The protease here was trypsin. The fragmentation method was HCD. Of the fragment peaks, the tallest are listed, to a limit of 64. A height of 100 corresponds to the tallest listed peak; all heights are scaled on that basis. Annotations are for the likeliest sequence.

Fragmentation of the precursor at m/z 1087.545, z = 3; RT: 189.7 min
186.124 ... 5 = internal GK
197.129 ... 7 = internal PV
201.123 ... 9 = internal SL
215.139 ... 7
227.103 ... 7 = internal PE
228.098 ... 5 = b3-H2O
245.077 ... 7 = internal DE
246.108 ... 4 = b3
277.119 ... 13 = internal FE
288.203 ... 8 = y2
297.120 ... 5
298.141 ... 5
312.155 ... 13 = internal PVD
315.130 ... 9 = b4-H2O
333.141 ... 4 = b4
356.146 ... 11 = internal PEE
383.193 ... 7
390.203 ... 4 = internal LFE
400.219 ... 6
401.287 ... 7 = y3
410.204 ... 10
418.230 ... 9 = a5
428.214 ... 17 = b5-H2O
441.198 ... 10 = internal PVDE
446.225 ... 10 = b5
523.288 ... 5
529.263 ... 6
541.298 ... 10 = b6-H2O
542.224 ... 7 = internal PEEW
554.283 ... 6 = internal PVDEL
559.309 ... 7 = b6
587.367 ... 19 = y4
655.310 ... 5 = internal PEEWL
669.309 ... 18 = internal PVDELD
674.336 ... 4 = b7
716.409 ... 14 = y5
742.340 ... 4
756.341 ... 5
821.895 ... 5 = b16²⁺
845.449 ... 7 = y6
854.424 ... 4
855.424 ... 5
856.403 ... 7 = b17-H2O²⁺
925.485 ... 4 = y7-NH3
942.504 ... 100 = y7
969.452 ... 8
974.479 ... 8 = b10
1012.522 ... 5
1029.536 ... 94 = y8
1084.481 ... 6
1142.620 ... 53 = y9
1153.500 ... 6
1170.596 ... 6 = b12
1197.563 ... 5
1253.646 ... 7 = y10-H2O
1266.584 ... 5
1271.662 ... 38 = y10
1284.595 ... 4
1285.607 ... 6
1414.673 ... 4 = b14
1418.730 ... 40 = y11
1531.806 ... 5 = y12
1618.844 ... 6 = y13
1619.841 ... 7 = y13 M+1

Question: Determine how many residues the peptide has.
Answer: The peptide has 29 residues.

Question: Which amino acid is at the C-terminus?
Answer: The residue is arginine (R).

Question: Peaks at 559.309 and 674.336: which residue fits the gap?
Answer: Spacing 115.027 -> aspartate (D), residue mass 115.027.

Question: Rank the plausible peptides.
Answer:
1. TGSSLLDDGKPVDELDSLFELSPEEWLLR (near certain)

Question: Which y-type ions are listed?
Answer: y2, y3, y4, y5, y6, y7, y8, y9, y10, y11, y12 and y13.

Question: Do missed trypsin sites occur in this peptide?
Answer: No missed sites.

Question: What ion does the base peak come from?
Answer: m/z 942.504 is y7: the last 7 residues (PEEWLLR), charge 1+.

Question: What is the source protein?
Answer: Glycosyl hydrolase, family 65 (CT0838, Q8KE52), residues 2 to 30.